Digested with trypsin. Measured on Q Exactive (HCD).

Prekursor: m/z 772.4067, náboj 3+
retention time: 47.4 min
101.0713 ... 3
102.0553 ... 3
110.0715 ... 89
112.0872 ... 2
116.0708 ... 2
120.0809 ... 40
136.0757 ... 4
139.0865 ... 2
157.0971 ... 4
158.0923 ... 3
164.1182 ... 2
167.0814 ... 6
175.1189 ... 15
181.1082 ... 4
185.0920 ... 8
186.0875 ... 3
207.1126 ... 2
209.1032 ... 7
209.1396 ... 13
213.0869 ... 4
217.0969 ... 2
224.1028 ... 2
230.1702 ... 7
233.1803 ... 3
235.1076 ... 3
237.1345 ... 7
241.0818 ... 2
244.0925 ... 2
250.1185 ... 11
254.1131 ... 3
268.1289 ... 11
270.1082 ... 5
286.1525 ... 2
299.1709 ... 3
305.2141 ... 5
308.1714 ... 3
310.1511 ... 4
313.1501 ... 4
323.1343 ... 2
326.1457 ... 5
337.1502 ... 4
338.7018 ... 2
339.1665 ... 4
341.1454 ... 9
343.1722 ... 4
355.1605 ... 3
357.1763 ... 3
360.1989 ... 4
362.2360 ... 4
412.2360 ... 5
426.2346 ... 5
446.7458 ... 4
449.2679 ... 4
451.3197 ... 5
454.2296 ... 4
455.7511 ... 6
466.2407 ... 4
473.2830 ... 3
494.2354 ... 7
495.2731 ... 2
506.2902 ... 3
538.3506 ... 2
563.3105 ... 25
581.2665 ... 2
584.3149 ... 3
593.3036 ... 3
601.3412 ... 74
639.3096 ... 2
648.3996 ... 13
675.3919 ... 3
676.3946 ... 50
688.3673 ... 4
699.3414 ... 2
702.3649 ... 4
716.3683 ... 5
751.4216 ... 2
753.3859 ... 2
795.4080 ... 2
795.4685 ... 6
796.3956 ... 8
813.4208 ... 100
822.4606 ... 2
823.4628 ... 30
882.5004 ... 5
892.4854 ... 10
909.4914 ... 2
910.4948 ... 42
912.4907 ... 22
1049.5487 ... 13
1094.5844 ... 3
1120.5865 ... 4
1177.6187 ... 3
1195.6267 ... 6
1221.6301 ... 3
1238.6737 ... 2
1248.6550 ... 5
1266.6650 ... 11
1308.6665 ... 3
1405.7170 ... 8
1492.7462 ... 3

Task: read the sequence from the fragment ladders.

A neutral mass of 2314.198 Da follows from the precursor at m/z 772.4067 with charge 3+.

The y series is read from the C-terminus and starts from water plus a proton (19.018):
y1 175.1189: +156.1011 = R
y3 360.1989: +185.0800 = a mass that would fit A + N, or G + Q
y4 473.2830: +113.0841 = L/I
y ion 601.3412: +128.0582 = a mass that would fit Q, or A + G
y ion 716.3683: +115.0271 = D
y ion 813.4208: +97.0525 = P
y ion 912.4907: +99.0699 = V
y ion 1049.5487: +137.0580 = H
y ion 1120.5865: +71.0378 = A
y ion 1221.6301: +101.0436 = T
y ion 1308.6665: +87.0364 = S
y ion 1405.7170: +97.0505 = P
y ion 1492.7462: +87.0292 = S
From the end of the y ladder to the whole peptide (MH+): 822.46 = residues not identified by this step

Series: b; read from: N-terminus; start: a proton (1.007):
b1 362.2360: +361.2287 = G with the terminal +304.21
b2 449.2679: +87.0319 = S
b3 506.2902: +57.0223 = G
b4 563.3105: +57.0203 = G
b5 676.3946: +113.0841 = L/I
b6 823.4628: +147.0682 = F
b7 910.4948: +87.0320 = S
b9 1094.5844: +184.0896 = a mass that would fit P + S
b10 1195.6267: +101.0423 = T
b11 1266.6650: +71.0383 = A

Partial sequence: (tmtpro)-GSGGLFSPSTAHVPD[128.0582 Da]L[185.0800 Da]R. L = Leu or Ile.

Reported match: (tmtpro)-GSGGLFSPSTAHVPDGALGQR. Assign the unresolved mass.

128.0582 Da is GA, whose residues add up to 128.059.
185.0800 Da is GQ, whose residues add up to 185.080.
Its calculated mass is 2314.199 Da, and the precursor gives 2314.198.

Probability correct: 99%
Peak assignments: immonium Q at 101.07; immonium H at 110.07; immonium R-NH3 at 112.09; immonium F at 120.08; internal SP-CO at 157.10; y1-NH3 at 158.09; internal SP-H2O at 167.08; y1 at 175.12; internal AH-CO at 181.11; internal SP at 185.09; internal GQ at 186.09; internal FS-CO at 207.11; internal AH at 209.10; internal HV-CO at 209.14; internal PD at 213.09; internal FS-H2O at 217.10; internal FS at 235.11; internal HV at 237.13; internal DGA at 244.09; internal PDG at 270.11; y2-NH3 at 286.15; internal LGQ at 299.17; tag ion at 305.21; internal AHV at 308.17; internal TAH at 310.15; internal PDGA at 341.15; y3-NH3 at 343.17; internal PSTA at 357.18; y3 at 360.20; b1 at 362.24; b2 at 449.27; internal PDGAL at 454.23; y4 at 473.28; internal PSTAH at 494.24; b3 at 506.29; b4 at 563.31; y6-NH3 at 584.31; internal PSTAHV at 593.30; y6 at 601.34; a5 at 648.40; b5 at 676.39; y7-NH3 at 699.34; b12^2+ at 702.36; y7 at 716.37; y8-H2O at 795.41; a6 at 795.47; y8-NH3 at 796.40; y8 at 813.42; b6 at 823.46; a7 at 882.50; b7-H2O at 892.49; b7 at 910.49; y9 at 912.49; y10 at 1049.55; b9 at 1094.58; y11 at 1120.59; b10-H2O at 1177.62; b10 at 1195.63; y12 at 1221.63; a11 at 1238.67; b11-H2O at 1248.66; b11 at 1266.67; y13 at 1308.67; y14 at 1405.72; y15 at 1492.75